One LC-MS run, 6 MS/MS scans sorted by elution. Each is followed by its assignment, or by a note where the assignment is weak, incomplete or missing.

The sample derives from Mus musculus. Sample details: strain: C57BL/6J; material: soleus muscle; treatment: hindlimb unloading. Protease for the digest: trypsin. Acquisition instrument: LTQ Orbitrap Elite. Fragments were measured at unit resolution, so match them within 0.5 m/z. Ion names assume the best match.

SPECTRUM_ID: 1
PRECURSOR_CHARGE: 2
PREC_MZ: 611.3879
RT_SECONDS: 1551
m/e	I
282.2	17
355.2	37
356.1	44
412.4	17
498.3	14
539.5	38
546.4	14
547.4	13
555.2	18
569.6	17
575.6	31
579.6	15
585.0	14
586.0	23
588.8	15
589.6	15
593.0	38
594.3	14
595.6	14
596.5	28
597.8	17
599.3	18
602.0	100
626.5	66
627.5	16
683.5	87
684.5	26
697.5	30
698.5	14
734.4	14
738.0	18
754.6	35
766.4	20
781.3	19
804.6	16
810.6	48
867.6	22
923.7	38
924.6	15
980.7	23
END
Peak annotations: 602.0 = precursor-H2O++; 626.5 = y(5); 810.6 = y(7); 923.7 = y(8); 697.5 = y(6); 596.5 = b(5); 555.2 = y(9)++; 282.2 = b(2)-NH3; 412.4 = b(3); 627.5 = y(5) isotope; 924.6 = y(8) isotope; 698.5 = y(6) isotope
Proposed peptide: IK[+57.0215]IIAPPERK 0.55; [+57.0215]-IKIIAPPERK 0.15
The peaks do not settle the modification site.

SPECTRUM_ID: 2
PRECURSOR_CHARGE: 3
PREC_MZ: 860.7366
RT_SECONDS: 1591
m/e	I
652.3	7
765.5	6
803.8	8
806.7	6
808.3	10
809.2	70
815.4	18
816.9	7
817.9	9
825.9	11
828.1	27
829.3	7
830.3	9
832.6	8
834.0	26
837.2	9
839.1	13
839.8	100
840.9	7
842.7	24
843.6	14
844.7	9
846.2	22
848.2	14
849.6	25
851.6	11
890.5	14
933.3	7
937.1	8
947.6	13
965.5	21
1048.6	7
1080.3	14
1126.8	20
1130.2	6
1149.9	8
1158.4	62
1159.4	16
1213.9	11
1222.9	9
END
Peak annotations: no assignments
Proposed peptide: not identified

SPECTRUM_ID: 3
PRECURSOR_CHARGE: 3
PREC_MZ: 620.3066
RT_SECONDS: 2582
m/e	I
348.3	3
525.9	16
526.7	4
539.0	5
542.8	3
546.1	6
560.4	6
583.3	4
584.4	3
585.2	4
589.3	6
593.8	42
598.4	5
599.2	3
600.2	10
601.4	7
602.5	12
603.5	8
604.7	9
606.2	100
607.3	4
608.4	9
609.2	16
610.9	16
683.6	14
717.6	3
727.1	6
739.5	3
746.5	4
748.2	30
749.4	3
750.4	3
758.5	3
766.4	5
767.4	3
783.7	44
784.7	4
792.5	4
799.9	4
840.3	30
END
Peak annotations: 783.7 = y(13)++; 840.3 = y(14)++; 748.2 = y(12)++; 525.9 = y(8)++; 683.6 = y(11)++; 766.4 = y(6); 583.3 = y(9)++; 767.4 = y(6) isotope
Proposed peptide: [+43.0058]-HIAEEADRKYEEVAR 0.85
Chemical formula: C78H123N25O28
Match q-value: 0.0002

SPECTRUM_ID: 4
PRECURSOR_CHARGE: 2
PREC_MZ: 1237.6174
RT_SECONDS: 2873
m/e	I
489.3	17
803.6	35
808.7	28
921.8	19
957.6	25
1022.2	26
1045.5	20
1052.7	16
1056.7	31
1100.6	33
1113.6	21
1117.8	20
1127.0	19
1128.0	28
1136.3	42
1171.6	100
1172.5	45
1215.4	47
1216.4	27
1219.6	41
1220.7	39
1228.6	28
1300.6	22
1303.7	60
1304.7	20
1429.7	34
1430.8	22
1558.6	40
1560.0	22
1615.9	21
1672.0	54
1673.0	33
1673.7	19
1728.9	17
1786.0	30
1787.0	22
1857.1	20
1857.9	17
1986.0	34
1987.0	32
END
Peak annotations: no assignments
Proposed peptide: not identified

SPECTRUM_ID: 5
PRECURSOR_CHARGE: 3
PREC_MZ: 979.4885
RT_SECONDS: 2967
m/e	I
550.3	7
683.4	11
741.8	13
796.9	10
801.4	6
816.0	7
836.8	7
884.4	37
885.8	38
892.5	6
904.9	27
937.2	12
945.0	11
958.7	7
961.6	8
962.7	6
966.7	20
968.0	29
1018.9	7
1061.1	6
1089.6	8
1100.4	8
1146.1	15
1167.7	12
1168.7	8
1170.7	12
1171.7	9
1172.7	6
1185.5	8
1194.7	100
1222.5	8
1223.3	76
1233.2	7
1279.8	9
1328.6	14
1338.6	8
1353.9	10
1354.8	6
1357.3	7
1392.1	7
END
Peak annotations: 885.8 = b(20)++ or y(29)+++; 884.4 = y(19)++; 904.9 = y(30)+++ or b(21)-H2O++; 966.7 = y(10); 741.8 = y(16)++; 1167.7 = y(13); 1170.7 = b(14); 683.4 = y(7); 1353.9 = y(15); 1171.7 = b(14) isotope; 1222.5 = y(27)++; 1168.7 = y(13) isotope; 550.3 = b(7); 1354.8 = y(15) isotope
Proposed peptide: GPAGPIGPP[+15.9949]GPAGQP[+15.9949]GDKGEGGSP[+15.9949]GLP[+15.9949]GIAGPR 0.30

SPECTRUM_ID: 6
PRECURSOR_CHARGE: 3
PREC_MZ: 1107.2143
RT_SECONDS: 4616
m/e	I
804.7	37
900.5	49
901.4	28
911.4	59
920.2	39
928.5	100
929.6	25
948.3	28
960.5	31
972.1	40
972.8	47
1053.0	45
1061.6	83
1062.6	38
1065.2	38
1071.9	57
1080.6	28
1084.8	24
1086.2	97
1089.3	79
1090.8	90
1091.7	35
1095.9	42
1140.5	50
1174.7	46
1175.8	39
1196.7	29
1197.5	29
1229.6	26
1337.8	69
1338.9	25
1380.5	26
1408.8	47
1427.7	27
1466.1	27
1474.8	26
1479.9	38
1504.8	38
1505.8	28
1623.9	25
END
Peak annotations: 928.5 = b(7); 1090.8 = y(21)++; 1061.6 = y(10); 1337.8 = y(12) or b(24)++; 911.4 = b(7)-NH3; 1140.5 = b(9); 1408.8 = y(13); 1174.7 = y(11); 1175.8 = y(11) isotope; 1479.9 = y(14); 1062.6 = y(10) isotope; 804.7 = y(15)++; 960.5 = y(9); 1197.5 = b(10); 1196.7 = y(23)++; 1427.7 = b(12); 929.6 = b(7) isotope
Proposed peptide: [+57.0215]-QREEQAEPDGTEVADKAAYLTSLNSADLLK 0.20; QRE[+57.0215]EQAEPDGTEVADKAAYLTSLNSADLLK 0.05; QREE[+57.0215]QAEPDGTEVADKAAYLTSLNSADLLK 0.05; QREEQAE[+57.0215]PDGTEVADKAAYLTSLNSADLLK 0.05
The peaks do not settle the modification site.